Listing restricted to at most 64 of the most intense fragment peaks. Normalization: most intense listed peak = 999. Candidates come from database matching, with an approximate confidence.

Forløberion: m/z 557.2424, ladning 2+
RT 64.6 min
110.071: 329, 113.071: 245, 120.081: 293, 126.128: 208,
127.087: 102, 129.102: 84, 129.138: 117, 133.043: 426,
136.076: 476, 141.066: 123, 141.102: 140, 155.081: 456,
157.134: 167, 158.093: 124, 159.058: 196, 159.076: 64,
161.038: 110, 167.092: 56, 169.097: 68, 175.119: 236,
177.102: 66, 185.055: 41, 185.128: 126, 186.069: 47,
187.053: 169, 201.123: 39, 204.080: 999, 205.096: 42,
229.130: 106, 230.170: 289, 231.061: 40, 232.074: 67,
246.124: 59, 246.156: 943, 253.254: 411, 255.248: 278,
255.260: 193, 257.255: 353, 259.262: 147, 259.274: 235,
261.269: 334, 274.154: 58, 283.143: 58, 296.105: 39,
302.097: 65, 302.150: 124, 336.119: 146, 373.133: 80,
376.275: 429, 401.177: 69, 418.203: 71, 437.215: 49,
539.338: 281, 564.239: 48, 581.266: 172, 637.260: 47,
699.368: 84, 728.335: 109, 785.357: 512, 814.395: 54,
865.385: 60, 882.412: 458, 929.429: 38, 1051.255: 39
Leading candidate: C(cam)APGFYGDAR
Confidence: high
Mods: carbamidomethylation on C1
Error: -0.6 ppm
Matched intensity: 53%
Bond coverage: 7 of 9
Organism: Mytilus galloprovincialis
Measured neutral mass: 1112.470 Da
Order not fixed by the main ion series: C1-A2, G7-D8
Interpreted peaks: 120.081 imm F, 127.087 PG-CO internal, 133.043 a(1)+, 136.076 imm Y, 141.102 AP-CO internal, 155.081 PG internal, 158.093 y(1)-NH3+, 169.097 AP internal, 175.119 y(1)+, 177.102 GF-CO internal, 204.080 a(2)+, 205.096 GF internal, 229.130 y(2)-NH3+, 232.074 b(2)+, 246.156 y(2)+, 302.150 PGF internal, 336.119 YGD internal, 401.177 y(4)-NH3+, 418.203 y(4)+, 564.239 y(5)-NH3+, 581.266 y(5)+, 637.260 PGFYGD internal, 728.335 y(6)+, 785.357 y(7)+, 865.385 y(8)-NH3+, 882.412 y(8)+

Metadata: Sample origin: Mytilus galloprovincialis. Recorded for this sample: run type: fraction series; material: hemocytes; tmt mix: 5 control and 5 Vibrio splendidus infected pools; fraction: high pH fraction 1. The protease used was trypsin. The experiment used LTQ Orbitrap Elite as its mass spectrometer.